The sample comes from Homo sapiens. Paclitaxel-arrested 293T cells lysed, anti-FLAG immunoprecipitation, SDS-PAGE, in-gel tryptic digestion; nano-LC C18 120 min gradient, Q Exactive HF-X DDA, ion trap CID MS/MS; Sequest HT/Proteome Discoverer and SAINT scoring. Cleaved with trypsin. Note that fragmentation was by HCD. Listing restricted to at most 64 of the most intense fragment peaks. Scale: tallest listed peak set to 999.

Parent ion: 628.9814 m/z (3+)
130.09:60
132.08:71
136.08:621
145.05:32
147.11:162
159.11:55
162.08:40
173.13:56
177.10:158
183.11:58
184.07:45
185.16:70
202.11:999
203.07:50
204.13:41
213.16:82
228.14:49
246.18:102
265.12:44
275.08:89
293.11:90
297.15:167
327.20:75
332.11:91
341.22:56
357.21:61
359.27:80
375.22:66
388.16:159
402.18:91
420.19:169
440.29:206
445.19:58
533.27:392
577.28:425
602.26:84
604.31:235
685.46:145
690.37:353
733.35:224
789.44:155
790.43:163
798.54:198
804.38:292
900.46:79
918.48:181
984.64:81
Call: [Carbamidomethyl]-FSQLAEAYEVLSDEVK, favoured
Neutral mass: 1883.922 Da
Fragment annotation: 136.08 imm Y; 577.28 y5; 533.27 b4; 690.37 y6; 804.38 b7; 604.31 b5; 733.35 b6; 918.48 y8; 420.19 b3; 147.11 y1; 177.10 a1; 789.44 y7; 246.18 y2; 402.18 b3-H2O; 332.11 internal SDE; 293.11 internal YE; 213.16 internal VL; 900.46 y8-H2O; 185.16 internal VL-CO; 375.22 y3; 357.21 y3-H2O; 130.09 y1-NH3; 445.19 internal LSDE; 203.07 internal SD